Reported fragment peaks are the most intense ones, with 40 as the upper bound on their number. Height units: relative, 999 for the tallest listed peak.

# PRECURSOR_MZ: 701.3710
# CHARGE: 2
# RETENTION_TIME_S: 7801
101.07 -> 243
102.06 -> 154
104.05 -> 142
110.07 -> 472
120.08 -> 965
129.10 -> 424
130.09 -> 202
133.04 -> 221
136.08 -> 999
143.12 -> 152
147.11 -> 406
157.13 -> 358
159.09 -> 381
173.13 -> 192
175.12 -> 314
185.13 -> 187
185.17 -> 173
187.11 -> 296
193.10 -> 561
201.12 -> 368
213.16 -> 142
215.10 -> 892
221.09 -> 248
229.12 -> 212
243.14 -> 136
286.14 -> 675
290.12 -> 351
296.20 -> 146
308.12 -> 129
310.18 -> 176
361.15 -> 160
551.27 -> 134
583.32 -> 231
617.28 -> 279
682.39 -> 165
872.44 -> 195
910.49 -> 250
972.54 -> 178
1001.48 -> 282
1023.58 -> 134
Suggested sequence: GYSAIDIVTSTFK
Confidence: very strong
Next best: nothing close
Formula: C64H100N14O21 | Theoretical neutral mass: 1400.7187 Da | Error: +6.2 ppm | Backbone bonds with an ion: 7 of 12 | Neutral mass: 1400.727 Da
Peak identities:
  120.08 F immonium
  129.10 y1-H2O
  130.09 y1-NH3
  136.08 Y immonium
  147.11 y1
  193.10 a2
  221.09 b2
  290.12 b3-H2O
  308.12 b3
  361.15 b4-H2O
  583.32 y5
  682.39 y6
  910.49 y8
  1023.58 y9
Probably mixed in: VDAIEAAIC(+57.02)FYK, 2+, precursor 700.35. Ions: b2 215.10, b3 286.14, y2 310.18, y4 617.28, y7 872.44, y8 1001.48

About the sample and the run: The material is from Candida albicans. Sample details: material: isolated mitochondria; extract: FASP trypsin digest. Peptides were produced with trypsin as the protease. Precursors were fragmented using HCD; instrument: LTQ Orbitrap Elite.